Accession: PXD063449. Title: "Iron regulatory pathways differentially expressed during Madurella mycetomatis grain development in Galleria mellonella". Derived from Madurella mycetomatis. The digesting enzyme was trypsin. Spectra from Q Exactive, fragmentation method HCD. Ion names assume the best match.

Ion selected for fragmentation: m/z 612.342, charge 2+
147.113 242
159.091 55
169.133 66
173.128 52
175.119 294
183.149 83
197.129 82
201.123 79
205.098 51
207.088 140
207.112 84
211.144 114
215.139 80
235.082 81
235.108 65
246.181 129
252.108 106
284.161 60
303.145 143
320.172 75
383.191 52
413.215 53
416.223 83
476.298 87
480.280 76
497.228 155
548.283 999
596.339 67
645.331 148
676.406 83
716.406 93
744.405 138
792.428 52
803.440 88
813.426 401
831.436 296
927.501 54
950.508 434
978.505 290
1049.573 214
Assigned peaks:
147.11: y1 +K
246.18: y2 +V
480.28: y4 +SF
676.41: y6 +PV
320.17: b2 +YR
548.28: b4 +LD
645.33: b5 +P
744.41: b6 +V
831.44: b7 +S
416.22: b7++
978.51: b8 +F
303.15: b2-NH3
813.43: b7-H2O
716.41: a6
803.44: a7
950.51: a8
169.13: int(PV-CO)
197.13: int(PV)
207.11: int(SF-CO)
235.11: int(SF)
284.16: int(PVS)
Peptide candidates:
  YRLDPVSFVK - 0.99
Modifications: none
Molecular formula: C58H90N14O15
Monoisotopic mass: 1222.6710 Da
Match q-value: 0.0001
Protein match: Mitochondrial outer membrane protein porin (MMYC01_203159, A0A175VWW7)
Taxon: Madurella mycetomatis
Neutral mass: 1222.669 Da
Stretches of unproven order: Y1-R2, L3-D4